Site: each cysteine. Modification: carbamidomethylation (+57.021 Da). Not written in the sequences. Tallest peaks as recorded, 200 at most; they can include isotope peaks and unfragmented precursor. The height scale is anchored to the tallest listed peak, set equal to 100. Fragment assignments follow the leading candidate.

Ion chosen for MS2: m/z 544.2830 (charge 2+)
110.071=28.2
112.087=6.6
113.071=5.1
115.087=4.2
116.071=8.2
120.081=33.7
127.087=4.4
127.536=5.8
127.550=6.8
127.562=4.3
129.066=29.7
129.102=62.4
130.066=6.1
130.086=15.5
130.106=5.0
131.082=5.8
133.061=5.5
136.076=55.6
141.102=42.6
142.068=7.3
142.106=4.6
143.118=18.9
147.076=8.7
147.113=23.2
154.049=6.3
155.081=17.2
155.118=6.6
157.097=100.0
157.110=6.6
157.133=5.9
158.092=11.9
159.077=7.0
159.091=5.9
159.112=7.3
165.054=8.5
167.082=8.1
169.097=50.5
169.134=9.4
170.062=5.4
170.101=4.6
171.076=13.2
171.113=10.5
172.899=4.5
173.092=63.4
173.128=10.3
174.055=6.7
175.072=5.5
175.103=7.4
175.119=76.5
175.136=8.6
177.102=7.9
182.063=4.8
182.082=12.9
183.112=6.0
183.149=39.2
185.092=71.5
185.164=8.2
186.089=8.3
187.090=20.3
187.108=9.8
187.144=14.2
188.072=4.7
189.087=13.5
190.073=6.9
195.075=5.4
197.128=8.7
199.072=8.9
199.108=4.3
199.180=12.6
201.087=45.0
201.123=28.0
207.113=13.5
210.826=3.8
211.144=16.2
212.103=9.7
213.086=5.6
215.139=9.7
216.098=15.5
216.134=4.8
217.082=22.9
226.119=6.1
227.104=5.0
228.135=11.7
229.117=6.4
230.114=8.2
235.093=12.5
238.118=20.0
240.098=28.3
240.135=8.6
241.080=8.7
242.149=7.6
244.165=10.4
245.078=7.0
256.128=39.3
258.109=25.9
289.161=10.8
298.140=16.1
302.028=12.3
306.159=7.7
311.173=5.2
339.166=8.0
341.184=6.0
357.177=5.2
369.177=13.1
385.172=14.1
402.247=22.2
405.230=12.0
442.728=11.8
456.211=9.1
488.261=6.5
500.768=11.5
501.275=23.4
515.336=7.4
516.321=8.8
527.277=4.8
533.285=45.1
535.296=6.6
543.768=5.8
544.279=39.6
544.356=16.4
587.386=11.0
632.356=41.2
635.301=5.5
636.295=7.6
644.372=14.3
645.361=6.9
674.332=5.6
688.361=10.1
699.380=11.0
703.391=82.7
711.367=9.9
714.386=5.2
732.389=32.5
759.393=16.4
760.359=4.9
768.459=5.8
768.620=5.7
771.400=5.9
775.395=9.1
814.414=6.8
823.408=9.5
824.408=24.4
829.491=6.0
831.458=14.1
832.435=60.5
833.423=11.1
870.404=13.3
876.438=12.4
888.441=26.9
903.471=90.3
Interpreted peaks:
y1: 175.119
y2: 306.159
y3: 405.230
y4: 533.285
y5: 632.356
y6: 703.391
y7: 832.435
y8: 903.471
y9 2+: 500.768
b2: 185.092
b3: 256.128
b4: 385.172
b5: 456.211
y1-NH3: 158.092
b2-H2O: 167.082
b3-H2O: 238.118
a2: 157.097
a3: 228.135
a4: 357.177
parent 2+: 544.279
int. PAE: 298.140
int. PAEA: 369.177
immonium R-NH3: 112.087
Proposed peptide: SPAEAVQVMR
Est. probability: 99%
Modified residues: none | Formula: C45H78N14O15S | Theoretical neutral mass: 1086.5492 Da | Precursor error: +2.1 ppm | Explained intensity: 33% | Backbone bonds with an ion: 9 of 9 | Protein: RNA helicase Mov10l1 (Mov10l1, Q99MV5) | Termini: one end was not made by the enzyme

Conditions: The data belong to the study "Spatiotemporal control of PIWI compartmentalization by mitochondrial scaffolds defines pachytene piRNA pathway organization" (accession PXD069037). Origin (species): Mus musculus. Recorded for this sample: material: testis; genotype: wild type; time: adult; extract: immunoprecipitate. The protease here was trypsin. Data were collected on Q Exactive. Where isotope peaks gave a fragment's charge, it was converted to its singly charged m/z.